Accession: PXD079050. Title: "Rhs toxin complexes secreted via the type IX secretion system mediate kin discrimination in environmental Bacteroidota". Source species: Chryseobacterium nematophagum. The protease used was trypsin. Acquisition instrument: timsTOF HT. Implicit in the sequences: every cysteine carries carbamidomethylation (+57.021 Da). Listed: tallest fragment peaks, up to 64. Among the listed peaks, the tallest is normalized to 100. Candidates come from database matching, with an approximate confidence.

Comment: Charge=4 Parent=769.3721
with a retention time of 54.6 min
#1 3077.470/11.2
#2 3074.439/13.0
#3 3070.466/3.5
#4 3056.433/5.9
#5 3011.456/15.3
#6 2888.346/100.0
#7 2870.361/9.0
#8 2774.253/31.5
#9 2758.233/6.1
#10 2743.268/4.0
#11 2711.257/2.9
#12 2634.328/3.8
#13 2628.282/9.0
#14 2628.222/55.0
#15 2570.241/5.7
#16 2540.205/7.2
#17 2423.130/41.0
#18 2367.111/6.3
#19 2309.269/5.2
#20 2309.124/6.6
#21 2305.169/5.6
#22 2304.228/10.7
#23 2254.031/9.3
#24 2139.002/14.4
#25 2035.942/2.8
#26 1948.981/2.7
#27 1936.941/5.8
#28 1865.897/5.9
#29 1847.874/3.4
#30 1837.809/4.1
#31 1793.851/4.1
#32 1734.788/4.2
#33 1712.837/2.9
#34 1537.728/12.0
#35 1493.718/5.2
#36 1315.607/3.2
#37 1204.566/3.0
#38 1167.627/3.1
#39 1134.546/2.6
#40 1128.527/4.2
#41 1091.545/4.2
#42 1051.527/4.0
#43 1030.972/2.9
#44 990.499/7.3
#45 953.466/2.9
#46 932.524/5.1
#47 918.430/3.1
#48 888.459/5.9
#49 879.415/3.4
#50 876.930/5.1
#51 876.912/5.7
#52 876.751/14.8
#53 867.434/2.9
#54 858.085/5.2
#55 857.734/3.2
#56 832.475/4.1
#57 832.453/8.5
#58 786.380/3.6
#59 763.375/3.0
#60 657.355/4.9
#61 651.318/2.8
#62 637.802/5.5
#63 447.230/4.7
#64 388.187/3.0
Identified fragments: b4 at 447.230, b6 at 651.318, y22 3+ at 857.734, y23 3+ at 876.751, y14 2+ at 876.912, b17 2+ at 879.415, y7 at 888.459, y8 at 1051.527, precursor 2+ at 1537.728, y15 at 1865.897, y16 at 1936.941, y18 at 2139.002, y19 at 2254.031, y20 at 2367.111, y23 at 2628.222, y24-CH4SO at 2711.257, y24-NH3 at 2758.233, y25 at 2888.346, precursor at 3074.439
Candidates:
* SVLM[+15.9949]GFGLDSDAIHSPNEHYGLFNFYK [confident, 99%]
PTMs: oxidation on M4 | Elemental formula: C141H200N34O42S | Calculated mass: 3073.4280 Da | Precursor mass error: +10.2 ppm | Explained intensity: 49% | Bond coverage: 13 of 26 | Measured neutral mass: 3073.459 Da | Order taken from the database: S1-V2, L3-M4, S10-D11, H14-N17, E18-H19, G21-K27